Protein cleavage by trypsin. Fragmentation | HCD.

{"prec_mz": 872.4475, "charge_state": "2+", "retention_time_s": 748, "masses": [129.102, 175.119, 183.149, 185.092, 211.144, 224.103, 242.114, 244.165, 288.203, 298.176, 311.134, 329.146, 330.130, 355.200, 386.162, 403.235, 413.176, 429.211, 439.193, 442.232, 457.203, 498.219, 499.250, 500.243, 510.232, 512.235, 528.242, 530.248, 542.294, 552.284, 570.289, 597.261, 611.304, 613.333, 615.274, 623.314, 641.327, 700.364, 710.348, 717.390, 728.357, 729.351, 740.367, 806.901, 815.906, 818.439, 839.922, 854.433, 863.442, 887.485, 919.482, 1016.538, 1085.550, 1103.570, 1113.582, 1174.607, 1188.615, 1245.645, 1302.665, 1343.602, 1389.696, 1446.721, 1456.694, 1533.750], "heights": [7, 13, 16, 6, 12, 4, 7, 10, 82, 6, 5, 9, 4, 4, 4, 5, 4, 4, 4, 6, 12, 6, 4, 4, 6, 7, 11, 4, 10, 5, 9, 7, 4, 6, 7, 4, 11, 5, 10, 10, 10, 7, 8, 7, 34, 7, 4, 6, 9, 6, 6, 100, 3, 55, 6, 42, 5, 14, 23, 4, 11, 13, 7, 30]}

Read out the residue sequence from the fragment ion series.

With a charge of 2+, the precursor at m/z 872.4475 amounts to 1742.880 Da as a neutral molecule.

y-ion ladder, read starting at the C-terminus, from H2O plus a proton (19.018):
y1 175.119: +156.101 = R
y2 288.203: +113.084 = L/I
y? 717.390: +429.187 = a gap of unknown composition
y? 818.439: +101.049 = T
y? 919.482: +101.043 = T
y? 1016.538: +97.056 = P
y? 1103.570: +87.032 = S
y? 1174.607: +71.037 = A
y? 1245.645: +71.038 = A
y? 1302.665: +57.020 = G
y? 1389.696: +87.031 = S
y? 1446.721: +57.025 = G
y? 1533.750: +87.029 = S
Final y -> MH+: 210.14 = tentatively L/I + P, order unknown

The b series is read from the N-terminus and starts from a proton (1.007):
b2 211.144: +210.137 = tentatively L/I + P, order unknown
b3 298.176: +87.032 = S
b4 355.200: +57.024 = G
b5 442.232: +87.032 = S
b6 499.250: +57.018 = G
b7 570.289: +71.039 = A
b8 641.327: +71.038 = A
b9 728.357: +87.030 = S
b? 1456.694: +728.337 = a gap of unknown composition
How far from the last b ion to MH+ minus water? 269.18 = tentatively L/I + R, order unknown

Putting the steps together: [gap 210.137]SGSGAASPTT[gap 429.187]LR. This is not a full sequence. Mass does not tell L from I, so L stands for either.

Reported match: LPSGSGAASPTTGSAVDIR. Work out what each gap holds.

210.137 = LP (calculated 210.137)
429.187 = GSAVD (calculated 429.186)
Whole peptide: calculated 1742.880 Da, measured 1742.880.

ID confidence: confident
Peaks accounted for: 1016.538 [y(10)] | 288.203 [y(2)] | 1103.570 [y(11)] | 1174.607 [y(12)] | 815.906 [y(18)++] | 1533.750 [y(17)] | 1302.665 [y(14)] | 183.149 [a(2)] | 1245.645 [y(13)] | 175.119 [y(1)] | 1446.721 [y(16)] | 211.144 [b(2)] | 457.203 [internal-PSGSGA] | 641.327 [b(8)] | 1389.696 [y(15)] | 717.390 [y(7)] | 542.294 [a(7)] | 728.357 [b(9)] | 710.348 [b(9)-H2O] | 570.289 [b(7)] | 863.442 [parent-H2O++] | 329.146 [internal-PSGS] | 818.439 [y(8)] | 806.901 [y(18)-H2O++] | 1456.694 [b(17)] | 242.114 [internal-PSG] | 613.333 [a(8)] | 185.092 [internal-PS] | 298.176 [b(3)] | 442.232 [b(5)] | 919.482 [y(9)] | 552.284 [y(11)++] | 700.364 [y(7)-NH3] | 224.103 [internal-PSG-H2O] | 355.200 [b(4)] | 499.250 [b(6)] | 1085.550 [y(11)-H2O]